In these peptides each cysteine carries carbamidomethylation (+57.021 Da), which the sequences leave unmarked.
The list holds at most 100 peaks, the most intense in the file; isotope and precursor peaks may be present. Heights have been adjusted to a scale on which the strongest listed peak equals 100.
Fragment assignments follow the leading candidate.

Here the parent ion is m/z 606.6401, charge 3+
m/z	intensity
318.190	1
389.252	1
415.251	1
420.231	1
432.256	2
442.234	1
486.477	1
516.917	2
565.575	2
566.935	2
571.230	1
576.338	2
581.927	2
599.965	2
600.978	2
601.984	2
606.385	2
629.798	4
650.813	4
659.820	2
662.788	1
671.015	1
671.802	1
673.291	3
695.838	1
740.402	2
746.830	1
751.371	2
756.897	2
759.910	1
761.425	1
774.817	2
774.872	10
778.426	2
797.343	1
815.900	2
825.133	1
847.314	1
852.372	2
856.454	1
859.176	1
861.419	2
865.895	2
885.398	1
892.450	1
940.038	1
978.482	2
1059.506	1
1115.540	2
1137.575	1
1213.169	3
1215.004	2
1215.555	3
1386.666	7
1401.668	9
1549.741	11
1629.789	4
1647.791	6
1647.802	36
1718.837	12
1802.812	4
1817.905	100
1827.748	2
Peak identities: 432.256 (y4), 516.917 (y13(3+)), 650.813 (y11(2+)), 774.872 (y13(2+)), 815.900 (y14-NH3(2+)), 1386.666 (b12), 1401.668 (y12), 1629.789 (y14-H2O), 1647.802 (y14), 1718.837 (y15), 1817.905 (parent)
Likeliest peptide: VAVFTWHGCSLQLSGR
Reliability: probable, 90%
Chemical formula: C81H124N24O22S; Source protein: Polyribonucleotide 5'-hydroxyl-kinase Clp1 (Clp1, Q99LI9); Measured neutral mass: 1816.898 Da

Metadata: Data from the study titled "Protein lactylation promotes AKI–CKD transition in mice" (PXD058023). Sample origin: Mus musculus. The sample was digested using trypsin. The measurements were made on timsTOF Pro. Where isotope peaks gave a fragment's charge, it was converted to its singly charged m/z.